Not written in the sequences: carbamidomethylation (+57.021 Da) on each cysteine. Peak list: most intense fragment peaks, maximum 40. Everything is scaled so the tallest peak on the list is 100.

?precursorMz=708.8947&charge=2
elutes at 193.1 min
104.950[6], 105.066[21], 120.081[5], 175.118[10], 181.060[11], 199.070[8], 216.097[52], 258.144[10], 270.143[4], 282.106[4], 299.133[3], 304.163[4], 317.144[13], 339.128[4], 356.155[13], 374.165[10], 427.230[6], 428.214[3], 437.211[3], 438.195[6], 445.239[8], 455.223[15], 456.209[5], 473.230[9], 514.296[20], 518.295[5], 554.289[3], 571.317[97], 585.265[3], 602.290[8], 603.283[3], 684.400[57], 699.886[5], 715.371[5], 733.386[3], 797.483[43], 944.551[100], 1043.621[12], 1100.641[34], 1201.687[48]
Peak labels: 120.081 -> F immonium, 175.118 -> y1, 199.070 -> b2-NH3, 216.097 -> b2, 258.144 -> TGV internal, 299.133 -> b3-H2O, 304.163 -> y2, 317.144 -> b3, 356.155 -> b4-H2O, 374.165 -> b4, 445.239 -> a5, 455.223 -> b5-H2O, 456.209 -> b5-NH3, 473.230 -> b5, 514.296 -> y4, 554.289 -> y5-NH3, 571.317 -> y5, 602.290 -> b6-H2O, 684.400 -> y6, 699.886 -> prec-H2O++, 715.371 -> b7-H2O, 733.386 -> b7, 797.483 -> y7, 944.551 -> y8, 1043.621 -> y9, 1100.641 -> y10, 1201.687 -> y11
Best hit: SQTGVFLIGPLER (99%)
Molecular formula: C64H105N17O19; Theoretical neutral mass: 1415.7773 Da; Cleavages seen: 10 of 12; Precursor neutral mass: 1415.775 Da; Order not fixed by the main ion series: S1-Q2, P10-L11

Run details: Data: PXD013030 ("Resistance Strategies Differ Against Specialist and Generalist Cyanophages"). Conditions of this sample: organism: Synechococcus; treatment: cyanophage infection. Digestion enzyme: trypsin. The fragmentation method was HCD, and the measurements were made on Q Exactive.